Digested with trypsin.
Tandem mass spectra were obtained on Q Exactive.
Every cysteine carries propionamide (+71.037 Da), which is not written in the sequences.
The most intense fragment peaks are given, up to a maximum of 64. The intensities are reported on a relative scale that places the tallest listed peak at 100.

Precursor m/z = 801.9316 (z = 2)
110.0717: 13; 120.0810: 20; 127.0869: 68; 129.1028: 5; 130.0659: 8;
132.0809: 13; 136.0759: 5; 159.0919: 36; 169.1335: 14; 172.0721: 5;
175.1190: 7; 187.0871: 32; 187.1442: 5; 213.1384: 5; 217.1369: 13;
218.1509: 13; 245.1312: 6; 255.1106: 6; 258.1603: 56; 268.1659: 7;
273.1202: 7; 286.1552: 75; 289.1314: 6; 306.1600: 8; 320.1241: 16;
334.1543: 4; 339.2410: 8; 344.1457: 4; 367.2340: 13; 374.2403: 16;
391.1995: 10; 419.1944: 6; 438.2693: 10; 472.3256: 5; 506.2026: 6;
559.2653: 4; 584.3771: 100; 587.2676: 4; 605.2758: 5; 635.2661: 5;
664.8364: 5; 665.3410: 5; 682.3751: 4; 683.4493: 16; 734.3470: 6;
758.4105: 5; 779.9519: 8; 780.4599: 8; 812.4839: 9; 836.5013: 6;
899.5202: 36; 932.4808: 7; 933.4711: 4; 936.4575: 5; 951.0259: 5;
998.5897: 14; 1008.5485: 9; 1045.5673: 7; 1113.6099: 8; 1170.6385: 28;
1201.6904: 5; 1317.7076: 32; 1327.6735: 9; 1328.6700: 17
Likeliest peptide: VWFGDVSEVPLGVAK, very high, 99%
Modifications: none | Calculated mass: 1601.8453 Da | Error: +2.1 ppm | Matched intensity: 60% | Bond coverage: 10 of 14 | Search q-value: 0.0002 | Neutral mass: 1601.849 Da | Order not fixed by the main ion series: V1-W2, P10-L11, G12-V13, A14-K15
Peak identities: y6 = 584.3771 | b2 = 286.1552 | a2 = 258.1603 | y9 = 899.5202 | Imm-W = 159.0919 | y13 = 1317.7076 | y12 = 1170.6385 | Imm-F = 120.0810 | y7 = 683.4493 | internal-FGD = 320.1241 | y4 = 374.2403 | y10 = 998.5897 | internal-VPLG = 367.2340 | y2 = 218.1509 | internal-PLGVA = 438.2693 | y8 = 812.4839 | internal-WF-CO = 306.1600 | y11 = 1113.6099 | internal-PLG = 268.1659 | internal-WFGD = 506.2026 | internal-FGDV = 419.1944 | y1-H2O = 129.1028 | b5 = 605.2758 | b5-H2O = 587.2676 | internal-WF = 334.1543